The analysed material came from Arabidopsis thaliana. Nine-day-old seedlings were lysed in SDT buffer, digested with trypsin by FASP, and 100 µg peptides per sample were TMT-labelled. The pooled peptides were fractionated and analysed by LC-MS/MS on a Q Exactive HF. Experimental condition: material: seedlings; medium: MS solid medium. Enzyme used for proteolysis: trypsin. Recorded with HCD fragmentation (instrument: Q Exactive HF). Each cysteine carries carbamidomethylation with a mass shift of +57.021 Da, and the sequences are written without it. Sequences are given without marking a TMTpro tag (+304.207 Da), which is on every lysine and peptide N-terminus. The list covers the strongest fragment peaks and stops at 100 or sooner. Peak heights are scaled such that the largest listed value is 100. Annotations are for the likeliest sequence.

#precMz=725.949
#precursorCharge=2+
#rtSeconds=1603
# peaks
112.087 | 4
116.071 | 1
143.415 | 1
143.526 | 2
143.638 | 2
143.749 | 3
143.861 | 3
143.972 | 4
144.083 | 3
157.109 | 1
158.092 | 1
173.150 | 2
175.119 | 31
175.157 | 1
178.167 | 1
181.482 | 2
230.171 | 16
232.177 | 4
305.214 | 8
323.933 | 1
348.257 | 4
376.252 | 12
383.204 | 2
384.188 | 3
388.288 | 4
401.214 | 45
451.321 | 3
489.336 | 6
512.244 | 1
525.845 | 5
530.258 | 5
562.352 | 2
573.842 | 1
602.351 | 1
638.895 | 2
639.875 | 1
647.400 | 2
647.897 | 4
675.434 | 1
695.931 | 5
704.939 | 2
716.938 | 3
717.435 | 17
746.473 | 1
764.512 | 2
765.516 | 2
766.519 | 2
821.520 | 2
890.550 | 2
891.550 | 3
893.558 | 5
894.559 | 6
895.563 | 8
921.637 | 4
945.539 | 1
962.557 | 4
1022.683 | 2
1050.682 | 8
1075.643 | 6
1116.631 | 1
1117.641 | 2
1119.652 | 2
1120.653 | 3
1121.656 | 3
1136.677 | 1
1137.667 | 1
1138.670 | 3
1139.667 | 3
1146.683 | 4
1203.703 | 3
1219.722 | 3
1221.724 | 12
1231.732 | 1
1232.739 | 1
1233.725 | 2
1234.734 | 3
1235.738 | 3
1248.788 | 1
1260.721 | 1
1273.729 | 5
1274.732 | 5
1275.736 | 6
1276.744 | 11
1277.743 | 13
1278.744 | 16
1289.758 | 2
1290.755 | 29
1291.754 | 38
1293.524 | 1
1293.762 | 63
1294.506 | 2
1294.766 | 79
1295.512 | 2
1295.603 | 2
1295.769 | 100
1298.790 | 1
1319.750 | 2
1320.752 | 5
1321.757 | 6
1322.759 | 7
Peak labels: 175.119 [y1]; 401.214 [y3]; 530.258 [y4]; 962.557 [y5]; 1075.643 [y6]; 376.252 [b1]; 489.336 [b2]; 921.637 [b3]; 1050.682 [b4]; 525.845 [b4 2+]; 638.895 [b6 2+]; 157.109 [y1-H2O]; 158.092 [y1-NH3]; 383.204 [y3-H2O]; 384.188 [y3-NH3]; 512.244 [y4-H2O]; 945.539 [y5-NH3]; 348.257 [a1]; 1022.683 [a4]; 716.938 [precursor-H2O 2+]; 717.435 [precursor-NH3 2+]; 675.434 [internal LKE]; 112.087 [imm(R-NH3)]; 305.214 [whole tag]
Top candidate: ALKEPER (fairly confident, 90%)
Calculated mass: 1449.8801 Da | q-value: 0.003 | Precursor neutral mass: 1449.883 Da | Order taken from the database: P5-E6